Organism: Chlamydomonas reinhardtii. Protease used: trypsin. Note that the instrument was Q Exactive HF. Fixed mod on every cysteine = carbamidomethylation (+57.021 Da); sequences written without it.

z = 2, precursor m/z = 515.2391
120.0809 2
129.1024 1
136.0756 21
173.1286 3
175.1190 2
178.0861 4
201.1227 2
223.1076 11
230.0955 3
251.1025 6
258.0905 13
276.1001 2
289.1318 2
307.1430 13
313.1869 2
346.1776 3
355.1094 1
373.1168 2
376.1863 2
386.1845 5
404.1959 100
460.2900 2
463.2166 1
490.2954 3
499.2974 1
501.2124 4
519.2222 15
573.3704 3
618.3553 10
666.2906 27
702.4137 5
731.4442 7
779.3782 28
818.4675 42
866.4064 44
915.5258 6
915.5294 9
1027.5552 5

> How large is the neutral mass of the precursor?
Take the m/z, subtract 1.00728, multiply what remains by 2, and you get 1028.464 Da.

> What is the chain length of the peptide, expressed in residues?
8 residues long.

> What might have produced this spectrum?
YSLFDPCK, probability 99%

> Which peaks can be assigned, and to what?
y2 = 307.14, y3 = 404.20, y4 = 519.22, y5 = 666.29, y6 = 779.38, y7 = 866.41, b2 = 251.10, y1-H2O = 129.10, y2-H2O = 289.13, y3-H2O = 386.18, y4-H2O = 501.21, b3-H2O = 346.18, a2 = 223.11, int(SL-CO) = 173.13, int(SL) = 201.12, int(PC-CO) = 230.10, int(PC) = 258.09, int(DPC) = 373.12, int(LFD) = 376.19, int(SLFD) = 463.22, immonium F = 120.08, immonium Y = 136.08
Looks chimeric with: LPSIQTLTR, charge 2, m/z 514.81; its peaks: y1 = 175.12, y4 = 490.30, y5 = 618.36, y6 = 731.44, y7 = 818.47, y8 = 915.53